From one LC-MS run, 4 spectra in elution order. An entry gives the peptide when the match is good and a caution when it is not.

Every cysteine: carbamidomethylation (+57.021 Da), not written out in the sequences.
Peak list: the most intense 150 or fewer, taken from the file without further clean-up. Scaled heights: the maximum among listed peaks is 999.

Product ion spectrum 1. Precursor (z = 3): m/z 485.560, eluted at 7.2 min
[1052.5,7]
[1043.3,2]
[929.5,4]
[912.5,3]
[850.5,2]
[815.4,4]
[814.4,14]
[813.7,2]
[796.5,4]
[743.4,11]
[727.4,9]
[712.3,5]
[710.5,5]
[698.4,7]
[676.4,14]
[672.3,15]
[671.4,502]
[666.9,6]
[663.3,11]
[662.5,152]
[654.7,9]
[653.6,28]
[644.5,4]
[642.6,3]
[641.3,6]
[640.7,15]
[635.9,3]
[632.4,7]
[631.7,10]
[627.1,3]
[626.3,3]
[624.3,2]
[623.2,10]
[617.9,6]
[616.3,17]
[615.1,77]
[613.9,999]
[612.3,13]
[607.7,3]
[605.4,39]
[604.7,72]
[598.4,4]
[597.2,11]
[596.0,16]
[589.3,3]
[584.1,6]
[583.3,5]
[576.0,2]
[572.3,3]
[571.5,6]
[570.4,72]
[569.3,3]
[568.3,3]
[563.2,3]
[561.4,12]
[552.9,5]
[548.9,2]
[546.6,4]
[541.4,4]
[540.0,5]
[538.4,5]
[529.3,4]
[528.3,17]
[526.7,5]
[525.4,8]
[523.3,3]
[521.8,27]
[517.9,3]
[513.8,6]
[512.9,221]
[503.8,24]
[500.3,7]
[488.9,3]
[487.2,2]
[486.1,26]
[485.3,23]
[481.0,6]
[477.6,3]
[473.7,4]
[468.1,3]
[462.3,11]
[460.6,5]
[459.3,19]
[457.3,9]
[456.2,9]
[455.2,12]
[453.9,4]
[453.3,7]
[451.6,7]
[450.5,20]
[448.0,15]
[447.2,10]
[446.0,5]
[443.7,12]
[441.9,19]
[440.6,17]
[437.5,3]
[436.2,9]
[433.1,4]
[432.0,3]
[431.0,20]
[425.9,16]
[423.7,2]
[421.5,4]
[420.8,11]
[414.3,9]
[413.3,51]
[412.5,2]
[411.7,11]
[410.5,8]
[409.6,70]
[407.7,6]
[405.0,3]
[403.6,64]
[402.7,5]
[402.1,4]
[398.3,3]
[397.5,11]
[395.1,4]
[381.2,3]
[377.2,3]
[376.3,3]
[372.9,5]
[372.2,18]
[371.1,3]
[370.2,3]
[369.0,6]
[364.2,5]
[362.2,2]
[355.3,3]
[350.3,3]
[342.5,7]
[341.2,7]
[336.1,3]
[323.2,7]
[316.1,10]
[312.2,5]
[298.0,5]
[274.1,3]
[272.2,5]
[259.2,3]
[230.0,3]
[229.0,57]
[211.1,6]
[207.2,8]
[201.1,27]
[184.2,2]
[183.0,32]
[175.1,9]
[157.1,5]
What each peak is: no assignments
Top hit: not identified

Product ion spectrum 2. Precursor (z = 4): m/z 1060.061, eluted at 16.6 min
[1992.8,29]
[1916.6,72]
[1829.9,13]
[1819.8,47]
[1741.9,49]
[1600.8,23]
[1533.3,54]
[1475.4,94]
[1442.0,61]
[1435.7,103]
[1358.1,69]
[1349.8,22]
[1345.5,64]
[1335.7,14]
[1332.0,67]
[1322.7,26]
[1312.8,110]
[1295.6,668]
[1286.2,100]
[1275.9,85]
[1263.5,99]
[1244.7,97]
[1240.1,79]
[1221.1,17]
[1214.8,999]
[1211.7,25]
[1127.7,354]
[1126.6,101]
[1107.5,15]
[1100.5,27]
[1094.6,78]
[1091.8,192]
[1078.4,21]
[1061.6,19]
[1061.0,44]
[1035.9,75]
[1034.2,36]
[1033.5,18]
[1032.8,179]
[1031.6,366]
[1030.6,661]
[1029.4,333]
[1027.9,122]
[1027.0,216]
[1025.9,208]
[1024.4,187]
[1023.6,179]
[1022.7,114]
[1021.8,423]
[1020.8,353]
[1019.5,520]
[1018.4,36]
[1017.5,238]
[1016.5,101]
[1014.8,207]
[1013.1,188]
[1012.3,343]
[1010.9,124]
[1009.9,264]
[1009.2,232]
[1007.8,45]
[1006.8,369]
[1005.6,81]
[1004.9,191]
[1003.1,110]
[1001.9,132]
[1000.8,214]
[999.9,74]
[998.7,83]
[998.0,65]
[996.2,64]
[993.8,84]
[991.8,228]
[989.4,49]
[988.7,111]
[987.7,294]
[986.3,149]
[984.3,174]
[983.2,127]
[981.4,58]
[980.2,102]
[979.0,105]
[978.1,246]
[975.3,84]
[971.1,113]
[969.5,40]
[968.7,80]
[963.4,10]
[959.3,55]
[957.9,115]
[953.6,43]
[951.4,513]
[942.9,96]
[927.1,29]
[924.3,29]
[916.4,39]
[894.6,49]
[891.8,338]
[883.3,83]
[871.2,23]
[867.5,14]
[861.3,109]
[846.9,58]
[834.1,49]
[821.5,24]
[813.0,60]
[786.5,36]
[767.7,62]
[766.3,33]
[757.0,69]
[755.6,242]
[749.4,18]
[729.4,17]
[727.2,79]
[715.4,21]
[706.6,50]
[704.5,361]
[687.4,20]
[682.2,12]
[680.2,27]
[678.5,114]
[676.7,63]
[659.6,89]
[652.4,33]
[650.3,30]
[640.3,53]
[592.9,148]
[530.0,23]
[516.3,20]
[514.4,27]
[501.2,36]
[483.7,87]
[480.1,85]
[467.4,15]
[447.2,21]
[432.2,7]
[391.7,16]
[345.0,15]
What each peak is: no assignments
Top hit: unidentified

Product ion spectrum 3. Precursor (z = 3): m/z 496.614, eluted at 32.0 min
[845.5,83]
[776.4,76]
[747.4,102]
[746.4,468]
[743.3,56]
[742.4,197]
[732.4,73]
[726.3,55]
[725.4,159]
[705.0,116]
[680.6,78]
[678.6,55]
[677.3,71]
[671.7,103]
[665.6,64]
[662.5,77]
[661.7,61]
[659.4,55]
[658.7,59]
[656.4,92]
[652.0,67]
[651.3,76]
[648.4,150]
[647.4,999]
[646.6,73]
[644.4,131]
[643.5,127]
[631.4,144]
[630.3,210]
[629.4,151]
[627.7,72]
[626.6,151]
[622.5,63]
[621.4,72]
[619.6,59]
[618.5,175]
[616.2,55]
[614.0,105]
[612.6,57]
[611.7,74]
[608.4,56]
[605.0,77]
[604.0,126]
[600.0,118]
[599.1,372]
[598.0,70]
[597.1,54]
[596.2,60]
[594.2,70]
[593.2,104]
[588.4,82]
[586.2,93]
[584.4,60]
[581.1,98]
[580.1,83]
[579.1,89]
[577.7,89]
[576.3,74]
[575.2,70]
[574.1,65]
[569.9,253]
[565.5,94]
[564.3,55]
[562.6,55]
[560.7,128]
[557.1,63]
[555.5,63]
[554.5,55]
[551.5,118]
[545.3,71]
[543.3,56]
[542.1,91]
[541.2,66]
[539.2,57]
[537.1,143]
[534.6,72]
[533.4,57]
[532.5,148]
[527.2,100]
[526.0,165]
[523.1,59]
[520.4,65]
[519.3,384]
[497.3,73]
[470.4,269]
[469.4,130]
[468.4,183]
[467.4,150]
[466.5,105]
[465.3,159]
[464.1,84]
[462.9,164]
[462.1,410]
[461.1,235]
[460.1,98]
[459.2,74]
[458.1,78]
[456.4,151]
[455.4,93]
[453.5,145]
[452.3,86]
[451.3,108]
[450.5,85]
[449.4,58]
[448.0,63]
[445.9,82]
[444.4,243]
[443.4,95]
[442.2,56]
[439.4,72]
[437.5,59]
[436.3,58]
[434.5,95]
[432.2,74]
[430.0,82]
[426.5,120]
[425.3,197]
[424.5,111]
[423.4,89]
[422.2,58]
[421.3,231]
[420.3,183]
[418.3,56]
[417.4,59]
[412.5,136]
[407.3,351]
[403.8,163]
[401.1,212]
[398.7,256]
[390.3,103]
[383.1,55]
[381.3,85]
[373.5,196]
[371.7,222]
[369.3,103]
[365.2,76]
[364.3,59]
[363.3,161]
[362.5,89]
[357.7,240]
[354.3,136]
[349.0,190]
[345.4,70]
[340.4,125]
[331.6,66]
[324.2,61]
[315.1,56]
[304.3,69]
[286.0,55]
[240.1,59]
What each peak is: 420.3 -> y3 +WSK, 519.3 -> y4 +V, 647.4 -> y5 +Q, 746.4 -> y6 +V, 845.5 -> y7 +V, 423.4 -> y7²⁺, 742.4 -> b6, 371.7 -> b6²⁺, 421.3 -> b7²⁺ +V, 629.4 -> y5-H2O, 630.3 -> y5-NH3, 520.4 -> y4 isotope, 648.4 -> y5 isotope, 743.3 -> b6 isotope, 747.4 -> y6 isotope
Top hit: KKEEQVVQVWSK
Estimated confidence: 0.95
Alternatives: n/a
Stretches of unproven order: K1-Q5, W10-K12

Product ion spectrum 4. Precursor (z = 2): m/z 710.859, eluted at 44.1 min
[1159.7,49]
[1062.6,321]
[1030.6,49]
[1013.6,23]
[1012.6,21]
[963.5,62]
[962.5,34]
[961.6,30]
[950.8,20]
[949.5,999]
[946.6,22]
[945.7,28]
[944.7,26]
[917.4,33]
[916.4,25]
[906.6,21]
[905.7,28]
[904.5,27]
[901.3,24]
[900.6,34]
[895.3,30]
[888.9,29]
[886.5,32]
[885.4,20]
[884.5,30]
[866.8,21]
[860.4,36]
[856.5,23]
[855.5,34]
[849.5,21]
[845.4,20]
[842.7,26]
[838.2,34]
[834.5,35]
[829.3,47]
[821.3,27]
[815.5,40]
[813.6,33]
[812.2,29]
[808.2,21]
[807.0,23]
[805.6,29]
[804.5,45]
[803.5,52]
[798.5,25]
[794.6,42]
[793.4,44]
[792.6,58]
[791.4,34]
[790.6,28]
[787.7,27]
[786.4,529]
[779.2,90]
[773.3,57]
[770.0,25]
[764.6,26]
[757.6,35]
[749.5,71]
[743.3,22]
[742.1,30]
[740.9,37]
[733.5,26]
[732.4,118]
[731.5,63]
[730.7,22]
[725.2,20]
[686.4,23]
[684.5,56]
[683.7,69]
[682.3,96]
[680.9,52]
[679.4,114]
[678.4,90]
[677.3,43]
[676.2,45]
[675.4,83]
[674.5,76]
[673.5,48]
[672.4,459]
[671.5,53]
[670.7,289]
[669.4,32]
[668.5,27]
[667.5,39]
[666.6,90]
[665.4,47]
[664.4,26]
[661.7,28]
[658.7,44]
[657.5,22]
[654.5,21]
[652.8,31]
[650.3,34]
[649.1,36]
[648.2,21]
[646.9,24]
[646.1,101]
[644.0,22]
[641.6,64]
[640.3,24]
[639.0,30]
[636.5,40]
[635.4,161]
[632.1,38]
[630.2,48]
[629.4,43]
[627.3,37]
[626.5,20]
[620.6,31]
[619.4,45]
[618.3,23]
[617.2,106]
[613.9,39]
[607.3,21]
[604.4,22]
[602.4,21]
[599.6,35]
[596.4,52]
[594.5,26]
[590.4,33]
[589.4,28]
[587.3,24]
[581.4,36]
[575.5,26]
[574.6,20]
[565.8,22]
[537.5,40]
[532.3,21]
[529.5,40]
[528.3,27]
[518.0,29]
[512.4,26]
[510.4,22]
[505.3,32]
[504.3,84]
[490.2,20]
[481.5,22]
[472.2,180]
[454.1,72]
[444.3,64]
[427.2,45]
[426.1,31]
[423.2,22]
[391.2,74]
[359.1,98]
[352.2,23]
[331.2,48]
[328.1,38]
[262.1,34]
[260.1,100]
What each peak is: no assignments
Top hit: none found

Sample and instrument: The study covers Mus musculus and Rattus norvegicus. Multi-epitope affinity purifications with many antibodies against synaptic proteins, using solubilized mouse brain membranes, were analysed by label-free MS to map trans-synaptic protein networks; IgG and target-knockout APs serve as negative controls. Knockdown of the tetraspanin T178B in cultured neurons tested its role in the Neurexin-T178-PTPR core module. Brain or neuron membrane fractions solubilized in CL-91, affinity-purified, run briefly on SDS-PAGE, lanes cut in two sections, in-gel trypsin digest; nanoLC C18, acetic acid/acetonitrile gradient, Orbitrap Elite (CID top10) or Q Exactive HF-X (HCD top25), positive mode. Conditions of this sample: material: brain membrane fraction; treatment: affinity purification with anti-CAC1E; method: Orbitrap Elite, CID top10. Enzyme used for proteolysis: trypsin. Note that fragmentation was by CID. The fragment scans are low resolution (about ±0.5 m/z).